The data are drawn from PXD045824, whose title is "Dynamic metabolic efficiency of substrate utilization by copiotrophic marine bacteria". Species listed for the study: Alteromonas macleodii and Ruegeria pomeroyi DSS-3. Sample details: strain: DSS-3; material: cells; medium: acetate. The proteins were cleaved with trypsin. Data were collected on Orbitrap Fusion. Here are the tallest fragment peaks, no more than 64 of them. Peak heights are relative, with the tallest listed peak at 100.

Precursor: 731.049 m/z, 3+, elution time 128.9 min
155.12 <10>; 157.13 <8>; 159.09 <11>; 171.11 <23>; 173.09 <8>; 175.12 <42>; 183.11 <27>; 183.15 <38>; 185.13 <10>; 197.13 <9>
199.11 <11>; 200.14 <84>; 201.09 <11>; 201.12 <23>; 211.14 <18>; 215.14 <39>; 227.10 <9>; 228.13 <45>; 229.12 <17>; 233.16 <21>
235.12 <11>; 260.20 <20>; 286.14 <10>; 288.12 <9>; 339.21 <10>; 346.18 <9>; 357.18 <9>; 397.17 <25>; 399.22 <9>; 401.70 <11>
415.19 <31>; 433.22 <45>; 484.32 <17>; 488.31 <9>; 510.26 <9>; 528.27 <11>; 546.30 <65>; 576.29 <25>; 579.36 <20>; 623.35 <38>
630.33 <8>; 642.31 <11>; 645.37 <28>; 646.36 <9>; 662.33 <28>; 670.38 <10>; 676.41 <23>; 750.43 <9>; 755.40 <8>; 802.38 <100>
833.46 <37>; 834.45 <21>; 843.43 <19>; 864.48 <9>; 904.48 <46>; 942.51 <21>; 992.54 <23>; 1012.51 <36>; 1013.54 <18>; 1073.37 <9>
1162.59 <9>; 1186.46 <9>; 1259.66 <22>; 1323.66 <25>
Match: NIEGLDILPSM[+15.9949]GANVYDILK (99%)
PTMs: oxidation on M11 | Chemical formula: C97H159N23O32S | Calculated mass: 2190.1242 Da | Bond coverage: 10 of 19 | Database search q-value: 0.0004 | From protein: Large ribosomal subunit protein uL4 (rplD, Q5LLU7) | Protein positions: 167-186 | Precursor neutral mass: 2190.125 Da | Order not shown by the fragments: N1-I2, G4-D6, P9-M11, G12-A13, V15-Y16, D17-I18, L19-K20
Annotated peaks: a2 (200.14) | b2 (228.13) | y2 (260.20) | internal GLD (286.14) | b3 (357.18) | b4-NH3 (397.17) | internal GLDI (399.22) | internal EGLD (415.19) | y4 (488.31) | b5-NH3 (510.26) | y12-CH4SO^2 (630.33) | b6 (642.31) | y12^2 (662.33) | y6 (750.43) | b7 (755.40) | y7 (864.48) | y9 (992.54) | y12-CH4SO (1259.66) | y12 (1323.66)